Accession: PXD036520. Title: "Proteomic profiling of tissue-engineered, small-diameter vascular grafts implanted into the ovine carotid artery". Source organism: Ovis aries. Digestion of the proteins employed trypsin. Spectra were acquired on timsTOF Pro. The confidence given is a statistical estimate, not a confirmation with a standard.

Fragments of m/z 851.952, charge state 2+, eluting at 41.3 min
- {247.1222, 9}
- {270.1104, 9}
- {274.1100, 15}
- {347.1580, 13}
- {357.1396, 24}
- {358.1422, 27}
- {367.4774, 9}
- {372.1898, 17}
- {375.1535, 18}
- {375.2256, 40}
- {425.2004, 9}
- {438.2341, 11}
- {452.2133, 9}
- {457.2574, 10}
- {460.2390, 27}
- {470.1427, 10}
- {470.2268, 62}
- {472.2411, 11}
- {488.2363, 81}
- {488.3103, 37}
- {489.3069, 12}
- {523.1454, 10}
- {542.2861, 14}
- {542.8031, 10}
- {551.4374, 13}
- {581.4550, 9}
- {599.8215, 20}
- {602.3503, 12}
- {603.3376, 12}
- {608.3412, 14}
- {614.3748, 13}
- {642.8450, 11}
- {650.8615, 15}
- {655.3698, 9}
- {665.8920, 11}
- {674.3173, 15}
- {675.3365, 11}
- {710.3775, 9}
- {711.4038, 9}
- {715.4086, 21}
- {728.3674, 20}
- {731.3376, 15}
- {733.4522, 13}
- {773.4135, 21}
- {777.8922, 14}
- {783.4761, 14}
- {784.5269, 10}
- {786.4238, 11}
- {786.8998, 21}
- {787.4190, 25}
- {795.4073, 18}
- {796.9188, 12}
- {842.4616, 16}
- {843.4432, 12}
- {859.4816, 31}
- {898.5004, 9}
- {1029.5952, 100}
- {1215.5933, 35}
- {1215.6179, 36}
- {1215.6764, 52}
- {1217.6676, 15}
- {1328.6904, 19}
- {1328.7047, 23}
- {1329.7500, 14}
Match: SADTLWGIQKDLKDL - 99%
Mods: none
Elemental formula: C76H123N19O25
Calculated monoisotopic mass: 1701.8938 Da
Measured neutral mass: 1701.889 Da
Order not shown by the fragments: S1-D3, I8-K10, K13-L15
Fragment ions: 375.2256 [y3 +KDL], 488.3103 [y4 +L], 603.3376 [y5 +D], 1029.5952 [y9], 1215.6764 [y10 +W], 608.3412 [y10++], 715.4086 [y12++ +TL], 375.1535 [b4], 488.2363 [b5 +L], 674.3173 [b6 +W], 731.3376 [b7 +G], 1215.5933 [b11], 1328.6904 [b12 +L], 842.4616 [y7-NH3], 357.1396 [b4-H2O], 470.2268 [b5-H2O], 777.8922 [b14-NH3++], 347.1580 [a4], 460.2390 [a5], 843.4432 [parent-NH3++], 372.1898 [QKD internal], 472.2411 [DLKD internal]